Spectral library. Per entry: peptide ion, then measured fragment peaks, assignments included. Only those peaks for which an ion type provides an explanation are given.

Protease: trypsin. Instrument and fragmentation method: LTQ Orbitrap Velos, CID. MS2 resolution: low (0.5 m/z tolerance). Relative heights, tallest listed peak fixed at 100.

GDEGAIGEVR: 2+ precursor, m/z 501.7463
460.23/100 y4
573.36/66 y5
492.58/63 prec-H2O++
543.24/51 b6
701.43/24 y7
430.18/21 b5
412.15/20 b5-H2O
525.22/18 b6-H2O
415.70/13 y8++
644.49/11 y6
274.17/11 y2
403.23/9 y3
515.30/8 a6
729.45/7 b8
828.49/6 b9
600.27/6 b7
302.07/5 b3
175.07/4 y1
830.48/4 y8
172.98/4 b2
544.25/4 b6 isotope
461.15/3 y4 isotope
341.22/3 b4-H2O
582.28/3 b7-H2O
Confidence: 99%

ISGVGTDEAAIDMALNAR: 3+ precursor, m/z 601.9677
473.27/100 y4
666.24/92 b14++
544.30/70 y5
790.41/58 y7
901.43/55 b10
360.17/49 y3
1129.55/43 b12
630.89/42 b13++
723.08/41 b15++
675.38/32 y6
815.59/26 b17++
565.46/20 b12++
545.34/19 y5 isotope
1014.57/18 b11
507.65/18 b11++
474.29/17 y4 isotope
830.49/16 b9
902.54/15 b10 isotope
657.51/15 b14-H2O++
1130.54/15 b12 isotope
451.11/14 b10++
802.48/14 y16++
903.52/13 y8
779.83/10 b16++
1331.76/10 b14
846.09/10 y17++
759.38/9 b8
791.38/9 y7 isotope
883.47/9 b10-H2O
621.81/9 b13-H2O++
724.43/8 y14++
556.32/8 b12-H2O++
415.66/7 b9++
456.28/7 y4-NH3
Confidence: 99%

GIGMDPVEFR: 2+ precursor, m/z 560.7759
762.43/100 y6
647.39/98 y5
950.48/88 y8
551.93/66 prec-H2O++
474.22/38 b5
475.76/37 y8++
951.45/18 y8 isotope
322.21/14 y2
228.10/13 b3
893.49/13 y7
763.45/13 y6 isotope
648.38/12 y5 isotope
799.41/11 b8
359.11/11 b4
670.47/8 b7
451.25/7 y3
331.15/5 a4
324.24/5 y5++
171.14/5 b2
894.45/4 y7 isotope
745.43/4 y6-NH3
Confidence: 99%

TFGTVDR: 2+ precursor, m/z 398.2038
547.34/100 y5
221.10/41 a2
249.07/28 b2
529.36/4 y5-H2O
490.33/4 y4
548.33/4 y5 isotope
347.75/3 y6++
306.11/2 b3
379.11/2 a4
Confidence: 99%

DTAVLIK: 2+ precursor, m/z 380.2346
371.19/100 prec-H2O++
543.42/57 y5
322.89/21 y6++
217.04/18 b2
472.35/14 y4
189.14/10 a2
373.33/10 y3
270.11/8 b3-H2O
644.50/7 y6
613.49/6 b6
147.13/4 y1
595.42/4 b6-H2O
243.20/3 y2-NH3
288.14/3 b3
199.10/2 b2-H2O
482.31/2 b5-H2O
Confidence: 99%